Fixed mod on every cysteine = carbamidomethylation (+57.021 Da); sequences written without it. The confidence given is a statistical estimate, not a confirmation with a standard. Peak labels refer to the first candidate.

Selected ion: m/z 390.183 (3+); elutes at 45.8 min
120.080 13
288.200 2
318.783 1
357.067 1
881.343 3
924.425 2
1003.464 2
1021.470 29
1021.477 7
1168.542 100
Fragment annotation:
| m/z | ion |
|---|---|
| 288.20 | y2 +LR |
| 924.43 | y8 |
| 1021.48 | y9 +P |
| 881.34 | b8 |
| 1003.46 | y9-H2O |
| 1168.54 | prec |
| 120.08 | imm F |
Possible sequences:
1) FPGQLNADLR plus a calcium ion in place of two protons (+37.947 Da), site not determined (confidence 40%)
2) other (confidence 60%)
Observed mass: 1167.527 Da

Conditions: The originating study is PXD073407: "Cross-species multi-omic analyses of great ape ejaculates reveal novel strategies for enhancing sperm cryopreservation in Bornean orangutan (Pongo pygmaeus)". Species in the dataset: Pan troglodytes and Pongo pygmaeus. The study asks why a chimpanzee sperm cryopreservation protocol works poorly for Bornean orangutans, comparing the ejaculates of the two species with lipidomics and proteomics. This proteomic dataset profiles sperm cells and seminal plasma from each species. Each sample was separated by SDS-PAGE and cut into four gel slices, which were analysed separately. Experimental condition: material: sperm cells. Protease used: trypsin. Measured on Orbitrap Fusion.